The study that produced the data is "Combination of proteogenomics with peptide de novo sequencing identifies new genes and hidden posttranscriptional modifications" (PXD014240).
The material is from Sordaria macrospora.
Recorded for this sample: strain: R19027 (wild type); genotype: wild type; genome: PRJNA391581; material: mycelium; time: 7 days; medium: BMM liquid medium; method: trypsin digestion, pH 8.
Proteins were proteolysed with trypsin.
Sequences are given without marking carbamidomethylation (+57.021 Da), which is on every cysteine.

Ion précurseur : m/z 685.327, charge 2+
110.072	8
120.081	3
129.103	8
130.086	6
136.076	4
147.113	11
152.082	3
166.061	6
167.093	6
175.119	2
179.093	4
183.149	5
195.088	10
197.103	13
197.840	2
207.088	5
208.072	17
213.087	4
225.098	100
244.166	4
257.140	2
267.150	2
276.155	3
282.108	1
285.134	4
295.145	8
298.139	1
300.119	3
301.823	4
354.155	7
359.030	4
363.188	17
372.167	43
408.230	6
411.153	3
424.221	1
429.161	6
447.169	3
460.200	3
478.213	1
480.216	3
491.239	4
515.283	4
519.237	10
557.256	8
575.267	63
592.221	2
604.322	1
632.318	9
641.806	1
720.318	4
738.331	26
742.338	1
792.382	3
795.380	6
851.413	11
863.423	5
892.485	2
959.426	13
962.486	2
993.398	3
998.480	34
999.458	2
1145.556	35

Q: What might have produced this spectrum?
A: SHFFLYPDSEK (0.99)

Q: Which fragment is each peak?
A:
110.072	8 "immonium H"
120.081	3 "immonium F"
129.103	8 "y1-H2O+"
130.086	6 "y1-NH3+"
136.076	4 "immonium Y"
147.113	11 "y1+"
152.082	3 "none"
166.061	6 "none"
167.093	6 "none"
175.119	2 "none"
179.093	4 "none"
183.149	5 "none"
195.088	10 "none"
197.103	13 "a2+"
197.840	2 "none"
207.088	5 "b2-H2O+"
208.072	17 "none"
213.087	4 "int. PD"
225.098	100 "b2+"
244.166	4 "none"
257.140	2 "int. HF-CO"
267.150	2 "int. FF-CO"
276.155	3 "y2+"
282.108	1 "int. PDS-H2O"
285.134	4 "int. HF"
295.145	8 "int. FF"
298.139	1 "none"
300.119	3 "int. PDS"
301.823	4 "none"
354.155	7 "b3-H2O+"
359.030	4 "none"
363.188	17 "y3+"
372.167	43 "b3+"
408.230	6 "int. FFL"
411.153	3 "none"
424.221	1 "int. FLY"
429.161	6 "int. PDSE"
447.169	3 "none"
460.200	3 "y4-H2O+"
478.213	1 "y4+"
480.216	3 "none"
491.239	4 "a4+"
515.283	4 "none"
519.237	10 "b4+"
557.256	8 "y5-H2O+"
575.267	63 "y5+"
592.221	2 "none"
604.322	1 "a5+"
632.318	9 "b5+"
641.806	1 "y10++"
720.318	4 "y6-H2O+"
738.331	26 "y6+"
742.338	1 "none"
792.382	3 "none"
795.380	6 "b6+"
851.413	11 "y7+"
863.423	5 "none"
892.485	2 "none"
959.426	13 "none"
962.486	2 "none"
993.398	3 "none"
998.480	34 "y8+"
999.458	2 "none"
1145.556	35 "y9+"

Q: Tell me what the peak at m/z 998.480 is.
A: The peak at m/z 998.480 is y8+: the last 8 residues (FLYPDSEK), charge 1+.

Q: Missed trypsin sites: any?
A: None.

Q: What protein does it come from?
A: beta-galactosidase (SMACR_06980, A0A8S8ZLJ7), residues 27 to 37.